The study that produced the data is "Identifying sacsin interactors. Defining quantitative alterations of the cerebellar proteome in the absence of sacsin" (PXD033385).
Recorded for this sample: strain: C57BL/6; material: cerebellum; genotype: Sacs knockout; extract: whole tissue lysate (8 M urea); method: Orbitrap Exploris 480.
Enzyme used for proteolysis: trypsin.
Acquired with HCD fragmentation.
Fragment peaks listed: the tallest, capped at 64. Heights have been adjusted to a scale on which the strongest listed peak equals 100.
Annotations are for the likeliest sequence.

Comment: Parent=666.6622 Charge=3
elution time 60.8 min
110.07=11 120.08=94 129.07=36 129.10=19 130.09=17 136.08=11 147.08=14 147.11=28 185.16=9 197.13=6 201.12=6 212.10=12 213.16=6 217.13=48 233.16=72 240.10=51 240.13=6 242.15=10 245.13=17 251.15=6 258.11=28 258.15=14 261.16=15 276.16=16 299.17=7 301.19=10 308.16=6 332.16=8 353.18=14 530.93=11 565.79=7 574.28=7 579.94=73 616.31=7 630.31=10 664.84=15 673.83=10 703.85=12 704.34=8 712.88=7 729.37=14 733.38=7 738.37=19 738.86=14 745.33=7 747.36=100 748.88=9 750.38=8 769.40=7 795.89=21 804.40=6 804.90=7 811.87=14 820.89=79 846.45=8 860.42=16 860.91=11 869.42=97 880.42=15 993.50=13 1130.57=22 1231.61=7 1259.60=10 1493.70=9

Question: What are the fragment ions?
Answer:
m/z 110.07: immonium H
m/z 120.08: immonium F
m/z 217.13: PF-CO internal
m/z 233.16: a2
m/z 245.13: PF internal
m/z 251.15: HI internal
m/z 261.16: b2
m/z 332.16: PFS internal
m/z 579.94: y14 3+
m/z 630.31: y10 2+
m/z 745.33: PFSFEH internal
m/z 747.36: y12 2+
m/z 820.89: y13 2+
m/z 869.42: y14 2+
m/z 880.42: y7
m/z 993.50: y8
m/z 1130.57: y9
m/z 1259.60: y10
m/z 1493.70: y12

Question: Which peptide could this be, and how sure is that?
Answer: FLPFSFEHIREGKFDE
Probability: 99%
Lower-ranked matches: none close